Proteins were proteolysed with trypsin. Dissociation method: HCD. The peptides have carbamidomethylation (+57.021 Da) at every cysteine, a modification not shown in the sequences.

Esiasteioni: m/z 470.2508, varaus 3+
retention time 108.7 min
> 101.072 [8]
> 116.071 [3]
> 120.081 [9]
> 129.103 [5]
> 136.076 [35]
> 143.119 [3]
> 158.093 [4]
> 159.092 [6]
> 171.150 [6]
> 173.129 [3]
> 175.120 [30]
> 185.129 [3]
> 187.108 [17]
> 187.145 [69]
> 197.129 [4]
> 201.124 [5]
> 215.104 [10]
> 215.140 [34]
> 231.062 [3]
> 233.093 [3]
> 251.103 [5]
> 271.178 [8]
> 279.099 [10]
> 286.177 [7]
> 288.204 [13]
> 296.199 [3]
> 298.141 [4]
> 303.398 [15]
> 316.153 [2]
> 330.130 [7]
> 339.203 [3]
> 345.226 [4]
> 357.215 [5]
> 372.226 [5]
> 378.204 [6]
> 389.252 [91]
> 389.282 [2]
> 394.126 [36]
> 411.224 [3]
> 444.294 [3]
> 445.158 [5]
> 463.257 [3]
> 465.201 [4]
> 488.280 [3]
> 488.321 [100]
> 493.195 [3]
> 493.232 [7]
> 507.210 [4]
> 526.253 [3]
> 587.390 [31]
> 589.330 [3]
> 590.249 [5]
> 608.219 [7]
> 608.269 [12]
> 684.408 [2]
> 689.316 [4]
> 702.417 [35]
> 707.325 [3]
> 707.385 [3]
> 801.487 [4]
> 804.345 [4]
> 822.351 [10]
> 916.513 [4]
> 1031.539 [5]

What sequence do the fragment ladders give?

Neutral precursor mass: 1407.731 Da, from m/z 470.2508 at charge 3+.

y ladder as read from the C-terminus, with water plus a proton (19.018) as the base:
y1 175.120: +156.102 = R
y2 288.204: +113.084 = L/I
y3 389.252: +101.048 = T
y4 488.321: +99.069 = V
y5 587.390: +99.069 = V
y6 702.417: +115.027 = D
y7 801.487: +99.070 = V
y8 916.513: +115.026 = D
y9 1031.539: +115.026 = D
End of the y ladder to MH+: 377.20 = residues left unassigned

b ladder, starting at 1.007 for a proton, read from the N-terminus:
b2 215.140: +214.133 = possibly L/I + T (order not shown)
b3 378.204: +163.064 = Y
b4 493.232: +115.028 = D
b6 707.325: +214.093 = possibly D + V (order not shown)
b7 822.351: +115.026 = D

That gives <214.133>YDDVDVVTLR; these steps do not settle the rest. I and L are not distinguished.

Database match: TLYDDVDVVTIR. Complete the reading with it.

TL weighs 214.132, for the gap of 214.133.
Its calculated mass is 1407.725 Da, and the precursor gives 1407.731.

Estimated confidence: 0.99
Fragment ions:
m/z 175.120: y1
m/z 288.204: y2
m/z 389.252: y3
m/z 488.321: y4
m/z 587.390: y5
m/z 702.417: y6
m/z 801.487: y7
m/z 916.513: y8
m/z 1031.539: y9
m/z 215.140: b2
m/z 378.204: b3
m/z 493.232: b4
m/z 707.325: b6
m/z 822.351: b7
m/z 158.093: y1-17
m/z 271.178: y2-17
m/z 372.226: y3-17
m/z 684.408: y6-18
m/z 197.129: b2-18
m/z 590.249: b5-18
m/z 689.316: b6-18
m/z 804.345: b7-18
m/z 187.145: a2
m/z 173.129: internal VT-28
m/z 187.108: internal DV-28
m/z 201.124: internal VT
m/z 215.104: internal DV
m/z 231.062: internal DD
m/z 251.103: internal YD-28
m/z 279.099: internal YD
m/z 330.130: internal DDV
m/z 394.126: internal YDD
m/z 445.158: internal DDVD
m/z 493.195: internal YDDV
m/z 507.210: internal LYDD
m/z 136.076: Y immonium